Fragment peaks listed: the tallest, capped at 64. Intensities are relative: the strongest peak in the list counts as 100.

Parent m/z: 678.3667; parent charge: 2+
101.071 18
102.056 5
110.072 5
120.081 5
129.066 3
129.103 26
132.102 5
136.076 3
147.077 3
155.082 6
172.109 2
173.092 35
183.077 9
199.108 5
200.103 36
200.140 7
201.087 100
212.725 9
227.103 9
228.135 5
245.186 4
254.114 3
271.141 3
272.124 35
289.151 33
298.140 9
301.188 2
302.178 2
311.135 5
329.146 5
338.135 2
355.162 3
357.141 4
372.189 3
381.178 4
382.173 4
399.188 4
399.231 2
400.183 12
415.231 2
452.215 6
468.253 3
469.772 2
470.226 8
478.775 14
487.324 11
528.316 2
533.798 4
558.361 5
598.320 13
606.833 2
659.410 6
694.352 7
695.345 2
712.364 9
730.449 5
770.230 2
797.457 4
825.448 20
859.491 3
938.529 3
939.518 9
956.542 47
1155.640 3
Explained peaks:
- 201.087: b2
- 956.542: y9
- 200.103: internal-AQ
- 173.092: a2
- 272.124: b3
- 101.071: imm. Q
- 478.775: y9^2+
- 598.320: internal-PEATAK
- 400.183: b4
- 487.324: y4
- 298.140: internal-PEA
- 939.518: y9-17
- 183.077: b2-18
- 227.103: internal-PE
- 470.226: internal-PEATA
- 200.140: internal-AK
- 659.410: y6
- 329.146: internal-EAQ
- 730.449: y7
- 558.361: y5
- 102.056: imm. E
- 199.108: internal-PE-28
- 311.135: internal-EAQ-18
- 228.135: internal-NL
- 132.102: y1
- 245.186: y2
- 533.798: y10-18^2+
- 399.188: internal-PEAT
- 382.173: b4-18
- 372.189: a4
- 254.114: b3-18
- 938.529: y9-18
- 859.491: y8
- 1155.640: y11
- 355.162: internal-QPE
- 172.109: internal-AQ-28
- 415.231: internal-TAKN
- 301.188: internal-TAK
- 469.772: y9-18^2+
Rank 1: AEAQPEATAKNLL
Confidence: very strong, 99%
Theoretical neutral mass: 1354.7092 Da | Share of listed intensity explained: 73% | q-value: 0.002 | Protein: Stalled ribosome sensor GCN1 (GCN1, Q92616) | Location: 78-90 | Organism: Homo sapiens

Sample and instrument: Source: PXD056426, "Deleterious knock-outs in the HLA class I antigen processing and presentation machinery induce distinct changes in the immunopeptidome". The sample material stems from Homo sapiens. Sample details: strain: HAP1; material: cultured cells; extract: HLA class I immunopeptides (W6/32 immunoprecipitation). Digestion enzyme: none used. Acquisition: HCD on Q Exactive HF.